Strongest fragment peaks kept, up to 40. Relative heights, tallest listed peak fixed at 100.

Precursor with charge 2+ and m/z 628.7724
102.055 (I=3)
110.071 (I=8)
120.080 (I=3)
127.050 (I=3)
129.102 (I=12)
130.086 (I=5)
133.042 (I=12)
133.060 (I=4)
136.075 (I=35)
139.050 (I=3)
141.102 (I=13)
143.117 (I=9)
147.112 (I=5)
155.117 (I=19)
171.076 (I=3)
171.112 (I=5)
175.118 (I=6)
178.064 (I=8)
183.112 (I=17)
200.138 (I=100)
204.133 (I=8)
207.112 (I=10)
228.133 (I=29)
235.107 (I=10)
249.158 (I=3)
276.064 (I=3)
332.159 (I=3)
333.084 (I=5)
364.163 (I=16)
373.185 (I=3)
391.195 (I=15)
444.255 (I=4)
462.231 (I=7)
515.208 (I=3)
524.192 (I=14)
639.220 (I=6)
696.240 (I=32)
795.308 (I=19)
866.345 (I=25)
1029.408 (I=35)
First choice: NIYAVGDC[+57.0215]C[+57.0215]GK
Certainty: 0.99
Alternatives: none found
Formula: C51H81N15O18S2
Monoisotopic mass: 1255.5325 Da
Share of listed intensity explained: 81%
Cleavages seen: 9 of 10
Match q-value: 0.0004
Species: Brugia malayi
Neutral mass: 1255.530 Da
Ion assignments:
| m/z | ion |
|---|---|
| 147.112 | y1 |
| 204.133 | y2 |
| 364.163 | y3 |
| 524.192 | y4 |
| 639.220 | y5 |
| 696.240 | y6 |
| 795.308 | y7 |
| 866.345 | y8 |
| 1029.408 | y9 |
| 515.208 | y9(2+) |
| 228.133 | b2 |
| 391.195 | b3 |
| 462.231 | b4 |
| 129.102 | y1-H2O |
| 130.086 | y1-NH3 |
| 373.185 | b3-H2O |
| 200.138 | a2 |
| 143.117 | int. AV-CO |
| 171.112 | int. AV |
| 207.112 | int. YA-CO |
| 235.107 | int. YA |
| 276.064 | int. DC[+57.0215] |
| 333.084 | int. GDC[+57.0215] |
| 133.042 | imm. C(cam) |
| 136.075 | imm. Y |

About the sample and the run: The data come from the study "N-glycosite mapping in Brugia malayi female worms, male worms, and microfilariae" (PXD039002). The sample is from Brugia malayi. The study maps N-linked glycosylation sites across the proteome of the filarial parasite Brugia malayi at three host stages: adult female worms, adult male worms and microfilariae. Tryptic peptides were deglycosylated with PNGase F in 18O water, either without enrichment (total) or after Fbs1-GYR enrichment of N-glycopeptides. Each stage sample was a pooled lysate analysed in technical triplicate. Conditions of this sample: material: microfilariae; time: microfilariae; treatment: PNGase F deglycosylation in 18O water; extract: total tryptic peptides (no enrichment). Peptides were produced with trypsin as the protease. Run on Q Exactive, fragmented with HCD.